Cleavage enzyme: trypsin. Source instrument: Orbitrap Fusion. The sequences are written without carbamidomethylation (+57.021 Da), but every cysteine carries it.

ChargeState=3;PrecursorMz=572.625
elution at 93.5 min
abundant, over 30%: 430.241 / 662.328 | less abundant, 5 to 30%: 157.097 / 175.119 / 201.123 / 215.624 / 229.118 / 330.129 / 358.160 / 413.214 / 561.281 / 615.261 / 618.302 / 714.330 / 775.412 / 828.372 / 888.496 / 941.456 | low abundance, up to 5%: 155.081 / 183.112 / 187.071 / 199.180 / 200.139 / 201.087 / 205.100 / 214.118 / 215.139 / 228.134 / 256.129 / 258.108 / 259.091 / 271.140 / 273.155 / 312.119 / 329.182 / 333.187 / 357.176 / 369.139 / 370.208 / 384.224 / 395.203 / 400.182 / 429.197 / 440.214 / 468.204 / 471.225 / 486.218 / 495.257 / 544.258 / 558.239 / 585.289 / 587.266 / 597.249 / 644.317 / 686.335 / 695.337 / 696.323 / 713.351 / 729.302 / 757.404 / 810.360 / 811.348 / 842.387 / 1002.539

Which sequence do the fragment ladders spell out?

Converting the precursor at m/z 572.625 (3+) to neutral mass gives 1714.853 Da.

y ladder as read from the C-terminus, with water plus a proton (19.018) as the base:
y1 175.119: +156.101 = R
y3 333.187: +158.068 = a gap (could be A + S, or G + T, in either order)
y4 430.241: +97.054 = P
y5 561.281: +131.040 = M
y6 662.328: +101.047 = T
y7 775.412: +113.084 = L/I
y8 888.496: +113.084 = L/I
y9 1002.539: +114.043 = N
From the final y ion to the whole peptide (MH+): 713.32 = a gap (residues unknown)

In the b series, reading runs from the N-terminus and begins at a proton (1.007):
b2 229.118: +228.111 = a gap (could be D + L/I, or E + V, or M + P, in either order)
b3 358.160: +129.042 = E
b4 429.197: +71.037 = A
b5 558.239: +129.042 = E
b6 615.261: +57.022 = G
b7 714.330: +99.069 = V
b8 828.372: +114.042 = N
b9 941.456: +113.084 = L/I

These steps get as far as (228.111 Da)EAEGVNLLTMP(158.068 Da)R, leaving the gaps open. Each L may be isoleucine.

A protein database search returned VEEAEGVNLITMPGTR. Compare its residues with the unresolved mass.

VE weighs 228.111, for the gap of 228.111.
GT weighs 158.069, for the gap of 158.068.
Its calculated mass is 1714.856 Da, and the precursor gives 1714.853.

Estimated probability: 0.99
Ion assignments:
* 175.119 = y1
* 333.187 = y3
* 430.241 = y4
* 215.624 = y4^2+
* 561.281 = y5
* 662.328 = y6
* 775.412 = y7
* 888.496 = y8
* 1002.539 = y9
* 229.118 = b2
* 358.160 = b3
* 429.197 = b4
* 558.239 = b5
* 615.261 = b6
* 714.330 = b7
* 828.372 = b8
* 941.456 = b9
* 413.214 = y4-NH3
* 544.258 = y5-NH3
* 644.317 = y6-H2O
* 757.404 = y7-H2O
* 597.249 = b6-H2O
* 696.323 = b7-H2O
* 810.360 = b8-H2O
* 811.348 = b8-NH3
* 201.123 = a2
* 587.266 = a6
* 686.335 = a7
* 155.081 = internal PG
* 157.097 = internal GV
* 187.071 = internal EG
* 200.139 = internal NL-CO
* 201.087 = internal EA
* 214.118 = internal VN
* 215.139 = internal IT
* 228.134 = internal NL
* 256.129 = internal PGT
* 258.108 = internal AEG
* 259.091 = internal EE
* 271.140 = internal GVN
* 312.119 = internal EEA-H2O
* 330.129 = internal EEA
* 357.176 = internal AEGV
* 384.224 = internal GVNL
* 400.182 = internal EGVN